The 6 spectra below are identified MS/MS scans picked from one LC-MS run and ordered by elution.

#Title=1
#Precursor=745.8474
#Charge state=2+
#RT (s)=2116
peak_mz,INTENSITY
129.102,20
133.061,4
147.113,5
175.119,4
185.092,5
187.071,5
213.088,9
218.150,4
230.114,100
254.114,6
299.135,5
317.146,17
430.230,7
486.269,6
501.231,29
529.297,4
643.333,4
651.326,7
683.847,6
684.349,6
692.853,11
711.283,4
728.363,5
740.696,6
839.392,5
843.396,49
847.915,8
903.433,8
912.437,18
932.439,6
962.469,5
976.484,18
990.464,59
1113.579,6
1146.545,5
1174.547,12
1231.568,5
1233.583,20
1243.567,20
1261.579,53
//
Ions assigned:
* 133.061 = y1 +N
* 230.114 = y2 +P
* 317.146 = y3 +S
* 501.231 = y5 +PS
* 486.269 = b4
* 728.363 = b6 +NQ
* 843.396 = b7 +D
* 990.464 = b8 +F
* 1174.547 = b10 +PS
* 1261.579 = b11 +S
* 213.088 = y2-NH3
* 299.135 = y3-H2O
* 1243.567 = b11-H2O
* 962.469 = a8
* 1146.545 = a10
* 1233.583 = a11
* 185.092 = internal PS
Peptide: LRTDNQDFPSSPN
Conf.: firm
Could also be: none
Calculated mass: 1489.6797 Da
Intensity explained: 70%
From protein: Interleukin-1 receptor type 2 (Il1r2, P27931)
Precursor neutral mass: 1489.680 Da

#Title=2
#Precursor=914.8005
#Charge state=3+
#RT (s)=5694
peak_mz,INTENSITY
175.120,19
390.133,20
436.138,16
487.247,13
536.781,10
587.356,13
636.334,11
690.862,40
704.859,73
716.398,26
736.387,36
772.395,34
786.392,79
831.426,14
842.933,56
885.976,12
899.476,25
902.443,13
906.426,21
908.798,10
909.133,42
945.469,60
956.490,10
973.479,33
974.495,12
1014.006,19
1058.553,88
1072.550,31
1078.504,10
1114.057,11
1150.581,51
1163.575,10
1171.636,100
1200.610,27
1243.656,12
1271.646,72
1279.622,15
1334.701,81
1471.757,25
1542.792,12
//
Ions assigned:
* 175.120 = y1 +R
* 587.356 = y5
* 716.398 = y6 +E
* 831.426 = y7 +D
* 945.469 = y8 +N
* 1058.553 = y9 +L
* 1171.636 = y10 +I
* 1334.701 = y11 +Y
* 1471.757 = y12 +H
* 736.387 = y12(2+)
* 1542.792 = y13 +A
* 902.443 = b7
* 973.479 = b8 +A
* 487.247 = b8(2+)
* 1072.550 = b9 +V
* 536.781 = b9(2+)
* 1200.610 = b10 +Q
* 1271.646 = b11 +A
* 636.334 = b11(2+)
* 704.859 = b12(2+) +H
* 786.392 = b13(2+) +Y
* 842.933 = b14(2+) +I
* 899.476 = b15(2+) +L
* 956.490 = b16(2+) +N
* 1014.006 = b17(2+) +D
* 1114.057 = b19(2+) +EA
* 1163.575 = b20(2+) +V
* 1243.656 = a11
* 908.798 = prec-H2O(3+)
* 909.133 = prec-NH3(3+)
* 974.495 = b8 isotope
Peptide: LRC[+58.0055]EQTLAVQAHYILNDEAVLER
Conf.: good
Could also be: none
From protein: Alpha-2-macroglobulin-P (A2m, Q6GQT1)
Precursor neutral mass: 2741.380 Da

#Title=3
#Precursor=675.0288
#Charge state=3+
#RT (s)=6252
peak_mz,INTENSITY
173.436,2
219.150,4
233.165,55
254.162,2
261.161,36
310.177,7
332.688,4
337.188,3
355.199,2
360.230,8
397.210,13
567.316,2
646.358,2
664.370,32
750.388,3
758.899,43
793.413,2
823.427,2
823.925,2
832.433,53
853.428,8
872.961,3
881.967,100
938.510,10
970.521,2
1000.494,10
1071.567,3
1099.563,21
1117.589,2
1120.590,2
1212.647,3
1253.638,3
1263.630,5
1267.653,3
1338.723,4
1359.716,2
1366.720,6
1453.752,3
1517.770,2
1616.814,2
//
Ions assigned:
* 310.177 = y2 +YK
* 397.210 = y3 +S
* 567.316 = y5 +GI
* 664.370 = y6 +P
* 332.688 = y6(2+)
* 793.413 = y7 +E
* 1263.630 = y11
* 758.899 = y13(2+) +PR
* 832.433 = y14(2+) +F
* 881.967 = y15(2+) +V
* 938.510 = y16(2+) +L
* 261.161 = b2 +FL
* 360.230 = b3 +V
* 1117.589 = b9
* 1359.716 = b11 +LE
* 646.358 = y6-H2O
* 750.388 = y13-NH3(2+)
* 823.427 = y14-H2O(2+)
* 823.925 = y14-NH3(2+)
* 872.961 = y15-H2O(2+)
* 233.165 = a2
* 254.162 = internal PR
* 355.199 = internal PGIS
Peptide: FLVFPRPVC[+58.0055]LEPGISYK
Conf.: good
Could also be: none
From protein: Laminin subunit beta-2 (Lamb2, Q61292)
Precursor neutral mass: 2022.065 Da

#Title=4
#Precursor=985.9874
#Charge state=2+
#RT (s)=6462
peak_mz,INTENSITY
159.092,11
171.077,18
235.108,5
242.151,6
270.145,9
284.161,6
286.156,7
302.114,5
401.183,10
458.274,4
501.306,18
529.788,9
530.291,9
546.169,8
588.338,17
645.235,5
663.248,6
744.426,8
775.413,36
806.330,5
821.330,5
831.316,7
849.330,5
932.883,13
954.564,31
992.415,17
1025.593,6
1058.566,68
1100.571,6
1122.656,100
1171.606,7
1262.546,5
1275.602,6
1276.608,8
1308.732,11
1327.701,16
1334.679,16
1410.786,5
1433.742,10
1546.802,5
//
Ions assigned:
* 501.306 = y5
* 588.338 = y6 +S
* 744.426 = y8 +GV
* 954.564 = y10 +PL
* 1025.593 = y11 +A
* 1122.656 = y12 +P
* 1308.732 = y13 +W
* 286.156 = b2 +VW
* 401.183 = b3 +D
* 663.248 = b5 +C[+58.0055]T
* 849.330 = b6 +W
* 645.235 = b5-H2O
* 831.316 = b6-H2O
* 821.330 = a6
* 284.161 = internal VSP
* 302.114 = internal WD
* 159.092 = imm W
Peptide: VWDC[+58.0055]TWPAPLGVSPGTVK
Conf.: good
Could also be: none
From protein: Leukemia inhibitory factor receptor (Lifr, P42703)
Precursor neutral mass: 1969.960 Da

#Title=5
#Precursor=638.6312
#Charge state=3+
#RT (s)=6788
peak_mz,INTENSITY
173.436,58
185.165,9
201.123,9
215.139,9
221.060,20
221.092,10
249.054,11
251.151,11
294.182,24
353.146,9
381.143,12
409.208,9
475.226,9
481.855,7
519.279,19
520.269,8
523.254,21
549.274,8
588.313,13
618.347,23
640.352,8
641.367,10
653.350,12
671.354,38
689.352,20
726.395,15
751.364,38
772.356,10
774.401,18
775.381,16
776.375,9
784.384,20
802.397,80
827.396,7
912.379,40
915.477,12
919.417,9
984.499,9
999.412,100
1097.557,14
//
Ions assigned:
* 294.182 = y2 +FK
* 409.208 = y3 +D
* 523.254 = y4 +N
* 751.364 = y6 +LD
* 912.379 = y7 +C[+58.0055]
* 999.412 = y8 +S
* 251.151 = b2 +IH
* 671.354 = b6
* 802.397 = b7 +M
* 915.477 = b8 +I
* 784.384 = b7-H2O
* 984.499 = b9-H2O
* 774.401 = a7
* 201.123 = internal SL
* 221.060 = internal SC[+58.0055]-CO
* 221.092 = internal YG
* 249.054 = internal SC[+58.0055]
* 475.226 = internal ISC[+58.0055]L
Peptide: IHSLYGMISC[+58.0055]LDNDFK
Conf.: good
Could also be: none
Precursor neutral mass: 1912.872 Da

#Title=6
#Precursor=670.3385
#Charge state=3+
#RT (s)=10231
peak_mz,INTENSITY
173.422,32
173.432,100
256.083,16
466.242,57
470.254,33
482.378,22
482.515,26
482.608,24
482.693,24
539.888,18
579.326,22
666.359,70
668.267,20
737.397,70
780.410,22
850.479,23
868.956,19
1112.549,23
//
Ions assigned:
* 466.242 = y4
* 579.326 = y5 +L
* 666.359 = y6 +S
* 737.397 = y7 +A
* 850.479 = y8 +L
* 1112.549 = y10 +TC[+58.0055]
Peptide: DGPSAGVTIVTC[+58.0055]LASLFSGR
Conf.: good
Could also be: none
From protein: Lon protease homolog 2, peroxisomal (Lonp2, Q9DBN5)
Precursor neutral mass: 2007.994 Da

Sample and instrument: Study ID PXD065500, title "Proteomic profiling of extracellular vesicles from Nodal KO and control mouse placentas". The sample originates from Mus musculus. The sample: material: placental extracellular vesicles; time: embryonic day 10.5; extract: size exclusion chromatography EVs, gel band. Cleaved with trypsin. Tandem mass spectra were obtained on Orbitrap Fusion.